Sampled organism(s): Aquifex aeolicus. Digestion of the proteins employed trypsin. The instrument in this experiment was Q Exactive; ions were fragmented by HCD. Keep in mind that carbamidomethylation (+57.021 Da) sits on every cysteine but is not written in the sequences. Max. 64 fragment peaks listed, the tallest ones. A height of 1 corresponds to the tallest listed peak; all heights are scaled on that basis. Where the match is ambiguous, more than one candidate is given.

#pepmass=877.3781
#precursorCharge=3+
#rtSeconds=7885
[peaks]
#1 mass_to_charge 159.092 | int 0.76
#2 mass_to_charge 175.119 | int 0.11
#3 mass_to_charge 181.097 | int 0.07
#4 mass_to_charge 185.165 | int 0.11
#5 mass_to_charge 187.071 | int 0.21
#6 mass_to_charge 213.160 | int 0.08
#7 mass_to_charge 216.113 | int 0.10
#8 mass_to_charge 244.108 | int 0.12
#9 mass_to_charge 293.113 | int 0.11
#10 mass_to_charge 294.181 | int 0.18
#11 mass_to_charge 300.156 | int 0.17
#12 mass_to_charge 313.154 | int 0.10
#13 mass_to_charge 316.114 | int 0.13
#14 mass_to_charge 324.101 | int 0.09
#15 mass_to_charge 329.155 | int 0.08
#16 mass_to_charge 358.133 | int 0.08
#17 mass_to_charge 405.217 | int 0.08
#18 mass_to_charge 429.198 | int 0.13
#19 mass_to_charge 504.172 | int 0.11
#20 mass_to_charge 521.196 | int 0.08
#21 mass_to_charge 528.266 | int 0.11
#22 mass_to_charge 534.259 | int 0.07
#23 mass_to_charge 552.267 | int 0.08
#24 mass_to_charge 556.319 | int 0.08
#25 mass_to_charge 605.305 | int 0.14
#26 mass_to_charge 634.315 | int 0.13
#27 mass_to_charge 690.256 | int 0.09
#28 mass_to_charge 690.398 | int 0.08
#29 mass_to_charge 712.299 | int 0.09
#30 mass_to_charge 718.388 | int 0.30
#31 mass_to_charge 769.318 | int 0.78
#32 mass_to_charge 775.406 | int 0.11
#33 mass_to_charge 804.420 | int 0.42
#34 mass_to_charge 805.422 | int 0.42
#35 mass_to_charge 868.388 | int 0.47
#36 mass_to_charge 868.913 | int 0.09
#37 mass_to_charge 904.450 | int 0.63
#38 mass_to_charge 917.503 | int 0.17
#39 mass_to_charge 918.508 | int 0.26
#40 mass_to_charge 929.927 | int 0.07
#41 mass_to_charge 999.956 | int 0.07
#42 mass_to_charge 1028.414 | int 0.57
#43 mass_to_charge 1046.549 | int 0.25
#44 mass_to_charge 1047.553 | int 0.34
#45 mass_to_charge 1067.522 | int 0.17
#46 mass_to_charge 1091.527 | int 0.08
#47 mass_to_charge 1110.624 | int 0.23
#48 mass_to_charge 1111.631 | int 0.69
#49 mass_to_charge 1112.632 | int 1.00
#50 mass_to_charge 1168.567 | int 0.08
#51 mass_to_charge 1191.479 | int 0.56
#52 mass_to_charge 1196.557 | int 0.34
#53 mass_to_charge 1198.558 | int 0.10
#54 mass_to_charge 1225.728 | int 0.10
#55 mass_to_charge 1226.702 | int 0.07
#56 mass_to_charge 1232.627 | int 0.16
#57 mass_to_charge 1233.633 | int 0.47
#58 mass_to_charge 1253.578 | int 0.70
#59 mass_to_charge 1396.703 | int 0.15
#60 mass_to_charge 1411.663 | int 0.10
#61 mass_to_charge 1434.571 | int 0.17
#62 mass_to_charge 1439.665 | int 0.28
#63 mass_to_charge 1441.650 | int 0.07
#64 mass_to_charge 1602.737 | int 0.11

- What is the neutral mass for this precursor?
  Subtract 1.00728 from the m/z and multiply the result by 3: 2629.112 Da.

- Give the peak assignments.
  y2 +FK at 294.18, y4 +EE at 552.27, y5 +C at 712.30, y6 +G at 769.32, y7 +V at 868.39, y8 +C at 1028.41, y9 +Y at 1191.48, y11 +GW at 1434.57, b3 +RGD at 329.16, b5 +IY at 605.31, b6 +L at 718.39, b7 +G at 775.41, b8 +E at 904.45, b9 +Y at 1067.52, b9^2 at 534.26, b10 +E at 1196.56, b11 +G at 1253.58, b12 +W at 1439.67, b13 +Y at 1602.74, y3-H2O at 405.22, a6 at 690.40, a10 at 1168.57, a12 at 1411.66, GE internal at 187.07, GW-CO internal at 216.11, GW internal at 244.11, EY internal at 293.11, LGE internal at 300.16, YC internal at 324.10, imm. W at 159.09

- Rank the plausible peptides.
  RGDIYLGEYEGWYCVGCEEFK (confident, 99%)

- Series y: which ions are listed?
  y2, y4, y5, y6, y7, y8, y9 and y11.